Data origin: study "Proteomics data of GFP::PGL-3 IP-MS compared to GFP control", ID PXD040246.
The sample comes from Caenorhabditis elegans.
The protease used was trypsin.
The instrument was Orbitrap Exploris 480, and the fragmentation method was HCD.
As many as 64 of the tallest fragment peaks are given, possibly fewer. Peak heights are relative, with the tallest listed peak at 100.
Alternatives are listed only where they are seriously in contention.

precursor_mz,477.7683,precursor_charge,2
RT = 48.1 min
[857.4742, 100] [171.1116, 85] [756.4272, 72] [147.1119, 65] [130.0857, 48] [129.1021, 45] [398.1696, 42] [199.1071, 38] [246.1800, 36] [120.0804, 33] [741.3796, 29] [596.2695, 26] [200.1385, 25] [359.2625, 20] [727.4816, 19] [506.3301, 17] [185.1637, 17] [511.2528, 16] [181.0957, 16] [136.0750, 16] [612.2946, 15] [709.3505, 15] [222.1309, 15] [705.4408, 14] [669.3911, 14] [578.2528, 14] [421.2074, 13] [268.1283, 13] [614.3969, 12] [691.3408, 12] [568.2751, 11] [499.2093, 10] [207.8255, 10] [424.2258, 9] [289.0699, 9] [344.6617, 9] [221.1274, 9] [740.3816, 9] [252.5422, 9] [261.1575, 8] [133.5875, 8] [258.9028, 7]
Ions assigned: 147.1119 -> y1 +K, 246.1800 -> y2 +V, 359.2625 -> y3 +L, 506.3301 -> y4 +F, 669.3911 -> y5 +Y, 756.4272 -> y6 +S, 857.4742 -> y7 +T, 199.1071 -> b2 +PT, 596.2695 -> b5 +SYF, 709.3505 -> b6 +L, 129.1021 -> y1-H2O, 130.0857 -> y1-NH3, 181.0957 -> b2-H2O, 268.1283 -> b3-H2O, 578.2528 -> b5-H2O, 691.3408 -> b6-H2O, 171.1116 -> a2, 568.2751 -> a5, 261.1575 -> int FL, 398.1696 -> int SYF, 511.2528 -> int SYFL, 120.0804 -> immonium F, 136.0750 -> immonium Y
Best hit: PTSYFLVK
Confidence: confident, 99%
Modified residues: none | Calculated monoisotopic mass: 953.5222 Da | Backbone bonds with an ion: 7 of 7 | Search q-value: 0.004 | Protein's organism: Caenorhabditis elegans | Peptide ends: one end was not made by the enzyme | Residues whose order the peaks leave open: none